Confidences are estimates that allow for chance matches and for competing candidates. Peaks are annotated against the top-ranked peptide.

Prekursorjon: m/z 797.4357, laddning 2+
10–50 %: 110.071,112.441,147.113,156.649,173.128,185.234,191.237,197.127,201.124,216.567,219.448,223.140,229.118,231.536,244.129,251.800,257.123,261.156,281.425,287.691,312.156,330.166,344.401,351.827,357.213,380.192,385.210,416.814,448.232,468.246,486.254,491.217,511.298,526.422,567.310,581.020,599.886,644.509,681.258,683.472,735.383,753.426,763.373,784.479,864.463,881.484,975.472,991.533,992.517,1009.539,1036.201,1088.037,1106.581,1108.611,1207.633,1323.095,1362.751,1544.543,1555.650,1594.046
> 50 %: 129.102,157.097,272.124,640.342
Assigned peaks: 147.113 [y1] | 261.156 [y2] | 511.298 [y4] | 640.342 [y5] | 753.426 [y6] | 881.484 [y7] | 1009.539 [y8] | 1108.611 [y9] | 157.097 [b1] | 272.124 [b2] | 385.210 [b3] | 486.254 [b4] | 864.463 [y7-NH3] | 991.533 [y8-H2O] | 992.517 [y8-NH3] | 468.246 [b4-H2O] | 567.310 [b5-H2O] | 129.102 [a1] | 244.129 [a2] | 357.213 [a3] | 173.128 [int(TV-CO)] | 201.124 [int(TV)] | 229.118 [int(DL)] | 257.123 [int(QQ)] | 312.156 [int(DLT-H2O)] | 330.166 [int(DLT)] | 380.192 [int(IEH)] | 110.071 [imm H]
Top candidate: (+43.01)-LDLTVQQIEHLNK
Conf.: 0.99
Could also be: none found
Mods: carbamylation on the N-terminus
Molecular formula: C69H116N20O23
Mass error: +2.9 ppm
Explained intensity: 66%
Cleavages seen: 11 of 12
Protein's organism: Homo sapiens
Observed mass: 1592.857 Da

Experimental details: The sample analysed here came from Homo sapiens. Experimental condition: clinical group: histologically normal; time: adult; material: esophagus; extract: basic reversed-phase peptide fractionation; method: basic reversed-phase fractionation, LTQ Orbitrap Velos; fraction: 21. The data were collected using HCD fragmentation.